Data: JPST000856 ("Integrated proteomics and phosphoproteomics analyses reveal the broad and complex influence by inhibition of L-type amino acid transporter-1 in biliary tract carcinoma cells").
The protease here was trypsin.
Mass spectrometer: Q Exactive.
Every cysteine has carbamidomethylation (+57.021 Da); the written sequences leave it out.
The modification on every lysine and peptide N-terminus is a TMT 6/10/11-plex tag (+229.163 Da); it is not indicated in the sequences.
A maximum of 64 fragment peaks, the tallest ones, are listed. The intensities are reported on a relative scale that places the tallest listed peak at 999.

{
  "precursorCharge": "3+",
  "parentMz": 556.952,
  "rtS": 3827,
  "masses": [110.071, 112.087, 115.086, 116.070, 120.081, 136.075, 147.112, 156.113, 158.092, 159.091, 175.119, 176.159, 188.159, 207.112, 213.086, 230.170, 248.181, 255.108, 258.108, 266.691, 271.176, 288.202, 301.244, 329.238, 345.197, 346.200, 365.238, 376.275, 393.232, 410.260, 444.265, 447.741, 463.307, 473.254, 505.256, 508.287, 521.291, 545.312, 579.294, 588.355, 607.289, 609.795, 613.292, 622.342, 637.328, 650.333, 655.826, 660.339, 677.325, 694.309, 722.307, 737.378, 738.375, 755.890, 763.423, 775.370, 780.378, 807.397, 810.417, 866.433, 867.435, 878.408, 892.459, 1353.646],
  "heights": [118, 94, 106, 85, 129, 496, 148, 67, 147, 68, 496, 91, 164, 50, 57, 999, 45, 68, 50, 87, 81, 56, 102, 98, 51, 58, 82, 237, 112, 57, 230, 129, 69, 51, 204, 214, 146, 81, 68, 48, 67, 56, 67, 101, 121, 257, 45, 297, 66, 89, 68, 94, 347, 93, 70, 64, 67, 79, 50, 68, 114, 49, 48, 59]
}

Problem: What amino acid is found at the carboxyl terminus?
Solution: Residue: arginine (R).

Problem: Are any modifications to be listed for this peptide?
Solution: Negative.

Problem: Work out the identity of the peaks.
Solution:
175.12 → y1
288.20 → y2
508.29 → y4
637.33 → y5
738.38 → y6
447.74 → y7++
505.26 → y8++
613.29 → y10++
329.24 → b1
444.27 → b2
545.31 → b3
660.34 → b4
775.37 → b5
609.80 → b9++
158.09 → y1-NH3
271.18 → y2-NH3
301.24 → a1
112.09 → immonium R-NH3
136.08 → immonium Y
230.17 → intact tag

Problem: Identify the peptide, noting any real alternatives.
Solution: {"VDTDDRTEGYLR": "99%"}

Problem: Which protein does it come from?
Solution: Zinc transporter ZIP6 (SLC39A6, Q13433), residues 484 to 495.

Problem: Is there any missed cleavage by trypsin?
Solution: 1 missed: after R6.